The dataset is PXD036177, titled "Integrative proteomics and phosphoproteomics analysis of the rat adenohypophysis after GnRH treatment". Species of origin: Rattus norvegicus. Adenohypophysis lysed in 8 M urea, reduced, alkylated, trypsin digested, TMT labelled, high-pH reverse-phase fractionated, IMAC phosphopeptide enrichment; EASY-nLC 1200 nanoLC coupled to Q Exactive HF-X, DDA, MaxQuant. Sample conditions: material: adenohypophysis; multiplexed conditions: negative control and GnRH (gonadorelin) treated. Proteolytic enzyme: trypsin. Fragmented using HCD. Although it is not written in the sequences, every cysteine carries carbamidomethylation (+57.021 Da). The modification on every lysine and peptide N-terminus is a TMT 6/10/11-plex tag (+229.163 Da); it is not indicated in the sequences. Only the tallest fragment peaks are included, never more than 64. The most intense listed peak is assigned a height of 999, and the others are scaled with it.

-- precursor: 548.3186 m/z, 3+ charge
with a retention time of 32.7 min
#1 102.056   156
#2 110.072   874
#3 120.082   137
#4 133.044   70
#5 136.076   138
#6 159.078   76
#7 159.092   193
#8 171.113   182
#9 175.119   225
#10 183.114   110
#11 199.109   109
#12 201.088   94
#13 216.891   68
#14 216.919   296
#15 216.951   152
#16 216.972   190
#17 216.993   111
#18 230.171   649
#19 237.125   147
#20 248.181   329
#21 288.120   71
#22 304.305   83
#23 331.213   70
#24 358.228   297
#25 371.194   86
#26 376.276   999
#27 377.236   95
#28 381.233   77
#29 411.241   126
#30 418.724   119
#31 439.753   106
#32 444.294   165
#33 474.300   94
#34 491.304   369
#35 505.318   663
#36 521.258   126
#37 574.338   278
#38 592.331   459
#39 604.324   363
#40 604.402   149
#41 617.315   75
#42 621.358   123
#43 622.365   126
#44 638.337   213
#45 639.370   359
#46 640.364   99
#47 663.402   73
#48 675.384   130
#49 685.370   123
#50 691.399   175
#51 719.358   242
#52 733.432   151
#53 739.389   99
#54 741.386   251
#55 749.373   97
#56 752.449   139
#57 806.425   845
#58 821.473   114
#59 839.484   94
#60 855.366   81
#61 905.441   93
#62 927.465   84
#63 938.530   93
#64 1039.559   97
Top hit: QPPSISAEVEK
Reliability: 99%
Not ruled out: n/a
Modified residues: only the fixed ones
Elemental formula: C67[13C]8H125N15[15N]2O23
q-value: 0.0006
Observed mass: 1641.934 Da
What each peak is: y1 (376.276) | y2 (505.318) | whole tag (230.171) | b4 (639.370) | b1 (358.228) | imm E (102.056) | y4 (733.432) | b5 (752.449) | b4-H2O (621.358) | b6-H2O (821.473) | b8 (1039.559) | b6 (839.484) | internal-SAE (288.120)